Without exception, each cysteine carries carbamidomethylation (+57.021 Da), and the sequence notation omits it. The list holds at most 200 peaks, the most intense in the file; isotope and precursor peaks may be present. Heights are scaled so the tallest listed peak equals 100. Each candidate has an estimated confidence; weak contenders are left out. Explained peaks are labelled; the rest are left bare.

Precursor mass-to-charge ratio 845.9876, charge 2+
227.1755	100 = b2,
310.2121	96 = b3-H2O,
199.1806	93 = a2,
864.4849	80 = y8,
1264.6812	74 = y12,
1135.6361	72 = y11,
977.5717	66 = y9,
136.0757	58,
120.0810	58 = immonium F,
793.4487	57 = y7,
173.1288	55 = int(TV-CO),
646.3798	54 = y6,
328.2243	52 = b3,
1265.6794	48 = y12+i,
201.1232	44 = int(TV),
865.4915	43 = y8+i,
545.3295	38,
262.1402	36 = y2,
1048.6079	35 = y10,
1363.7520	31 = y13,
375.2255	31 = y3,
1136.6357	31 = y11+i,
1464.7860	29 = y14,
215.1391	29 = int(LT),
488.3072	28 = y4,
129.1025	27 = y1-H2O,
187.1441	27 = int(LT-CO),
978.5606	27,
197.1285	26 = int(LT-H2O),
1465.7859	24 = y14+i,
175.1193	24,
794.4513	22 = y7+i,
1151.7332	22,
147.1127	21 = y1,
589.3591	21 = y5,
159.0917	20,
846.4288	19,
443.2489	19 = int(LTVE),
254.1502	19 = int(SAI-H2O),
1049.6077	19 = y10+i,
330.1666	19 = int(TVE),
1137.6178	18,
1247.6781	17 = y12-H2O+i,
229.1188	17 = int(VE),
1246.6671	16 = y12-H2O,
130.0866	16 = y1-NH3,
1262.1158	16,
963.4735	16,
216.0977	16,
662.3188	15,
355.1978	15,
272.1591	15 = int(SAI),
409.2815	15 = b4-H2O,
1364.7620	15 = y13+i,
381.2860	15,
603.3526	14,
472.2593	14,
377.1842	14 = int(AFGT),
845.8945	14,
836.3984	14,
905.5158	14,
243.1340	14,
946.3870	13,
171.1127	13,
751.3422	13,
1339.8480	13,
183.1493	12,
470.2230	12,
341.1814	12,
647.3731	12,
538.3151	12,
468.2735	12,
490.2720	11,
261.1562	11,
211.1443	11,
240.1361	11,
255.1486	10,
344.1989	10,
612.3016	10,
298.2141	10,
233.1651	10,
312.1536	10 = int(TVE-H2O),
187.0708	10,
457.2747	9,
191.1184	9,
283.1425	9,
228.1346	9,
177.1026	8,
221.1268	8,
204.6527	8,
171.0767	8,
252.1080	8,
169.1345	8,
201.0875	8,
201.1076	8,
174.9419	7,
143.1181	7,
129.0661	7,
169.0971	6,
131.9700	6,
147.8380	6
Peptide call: LLTVESAIAFGTLLDK [high]
PTMs: none
Chemical formula: C78H131N17O24
Monoisotopic mass: 1689.9553 Da
Share of listed intensity explained: 68%
Bond coverage: 14 of 15

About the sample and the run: The digest was prepared with trypsin. Acquired with HCD fragmentation.